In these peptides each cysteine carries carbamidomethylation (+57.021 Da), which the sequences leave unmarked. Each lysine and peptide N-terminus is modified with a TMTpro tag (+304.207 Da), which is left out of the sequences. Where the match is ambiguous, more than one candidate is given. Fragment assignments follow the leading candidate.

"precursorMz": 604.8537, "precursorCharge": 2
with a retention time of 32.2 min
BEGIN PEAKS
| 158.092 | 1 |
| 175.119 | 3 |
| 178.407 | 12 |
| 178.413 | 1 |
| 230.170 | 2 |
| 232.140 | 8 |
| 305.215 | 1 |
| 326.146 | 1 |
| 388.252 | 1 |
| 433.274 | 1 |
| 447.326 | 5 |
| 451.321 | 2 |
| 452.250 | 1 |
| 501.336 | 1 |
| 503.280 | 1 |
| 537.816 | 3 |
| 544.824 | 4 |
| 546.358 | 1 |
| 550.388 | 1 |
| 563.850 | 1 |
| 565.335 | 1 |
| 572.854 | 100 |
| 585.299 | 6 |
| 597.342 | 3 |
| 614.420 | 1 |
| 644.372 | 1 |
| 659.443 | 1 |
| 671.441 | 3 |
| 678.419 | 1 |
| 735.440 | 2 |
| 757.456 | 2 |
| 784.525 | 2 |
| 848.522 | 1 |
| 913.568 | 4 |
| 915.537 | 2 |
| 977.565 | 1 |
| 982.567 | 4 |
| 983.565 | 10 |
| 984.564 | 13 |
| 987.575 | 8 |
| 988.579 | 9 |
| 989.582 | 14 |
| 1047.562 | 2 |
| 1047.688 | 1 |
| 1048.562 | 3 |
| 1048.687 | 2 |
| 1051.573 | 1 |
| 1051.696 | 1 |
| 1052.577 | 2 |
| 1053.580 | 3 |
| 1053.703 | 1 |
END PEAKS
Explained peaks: y1 +R = 175.119 | y5 = 644.372 | y6 +L = 757.456 | b1 +M[Oxidation] = 452.250 | b2 +L = 565.335 | b3 +L = 678.419 | y1-NH3 = 158.092 | b2-CH4SO = 501.336 | b3-CH4SO = 614.420 | precursor-CH4SO++ = 572.854 | cleaved tag = 305.215
Putative IDs: {"M[Oxidation]LLEINR": 0.90}
PTMs: oxidation on M1
Formula: C46[13C]7H94N12[15N]2O15S
Theoretical neutral mass: 1207.6919 Da
Error: +0.8 ppm
Matched intensity: 44%
Backbone bonds with an ion: 4 of 6
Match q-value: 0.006
Organism: Homo sapiens
Observed mass: 1207.693 Da

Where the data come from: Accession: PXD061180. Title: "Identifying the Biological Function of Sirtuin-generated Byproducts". The origin of the sample is Homo sapiens. Sample details: strain: HCT116; material: cell lysate; extract: soluble fraction after 48-58 °C heat gradient; multiplexed treatments: water control, O-acetyl-ADP-ribose, ADP-ribose, nicotinamide, NAD, AMP (1 mM each). Proteins were cut into peptides with trypsin. Fragment spectra were generated by HCD and measured on Orbitrap Fusion Lumos.